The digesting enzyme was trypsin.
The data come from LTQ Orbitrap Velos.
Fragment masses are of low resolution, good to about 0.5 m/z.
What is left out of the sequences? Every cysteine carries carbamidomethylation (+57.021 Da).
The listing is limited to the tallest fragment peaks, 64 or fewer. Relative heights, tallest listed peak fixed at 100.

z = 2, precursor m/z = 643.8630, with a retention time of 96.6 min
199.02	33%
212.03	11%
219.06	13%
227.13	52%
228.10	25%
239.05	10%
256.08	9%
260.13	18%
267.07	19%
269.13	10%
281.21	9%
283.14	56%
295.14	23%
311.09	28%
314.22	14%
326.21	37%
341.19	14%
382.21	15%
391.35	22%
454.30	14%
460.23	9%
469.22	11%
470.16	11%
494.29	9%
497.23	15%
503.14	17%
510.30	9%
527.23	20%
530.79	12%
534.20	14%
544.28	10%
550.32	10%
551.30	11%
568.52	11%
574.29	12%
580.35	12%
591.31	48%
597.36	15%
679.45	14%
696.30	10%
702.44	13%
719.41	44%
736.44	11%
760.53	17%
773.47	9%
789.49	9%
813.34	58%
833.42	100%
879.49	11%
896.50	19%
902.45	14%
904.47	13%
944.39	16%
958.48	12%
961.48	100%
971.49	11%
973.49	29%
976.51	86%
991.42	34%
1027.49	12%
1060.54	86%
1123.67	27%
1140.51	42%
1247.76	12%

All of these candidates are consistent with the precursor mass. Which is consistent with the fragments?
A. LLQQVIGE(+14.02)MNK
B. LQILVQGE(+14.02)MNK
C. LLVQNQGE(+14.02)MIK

C, that is, LLVQNQGE(+14.02)MIK.

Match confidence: fairly high
Labelled peaks:
| m/z | ion |
|---|---|
| 227.13 | b2+ |
| 260.13 | y2+ |
| 326.21 | b3+ |
| 391.35 | y3+ |
| 454.30 | b4+ |
| 530.79 | y9++ |
| 534.20 | y4+ |
| 550.32 | b5-H2O+ |
| 551.30 | b5-NH3+ |
| 574.29 | y5-NH3+ |
| 591.31 | y5+ |
| 679.45 | b6-NH3+ |
| 696.30 | b6+ |
| 719.41 | y6+ |
| 736.44 | b7-NH3+ |
| 833.42 | y7+ |
| 879.49 | b8-NH3+ |
| 896.50 | b8+ |
| 961.48 | y8+ |
| 1027.49 | b9+ |
| 1060.54 | y9+ |
| 1123.67 | b10-NH3+ |
| 1140.51 | b10+ |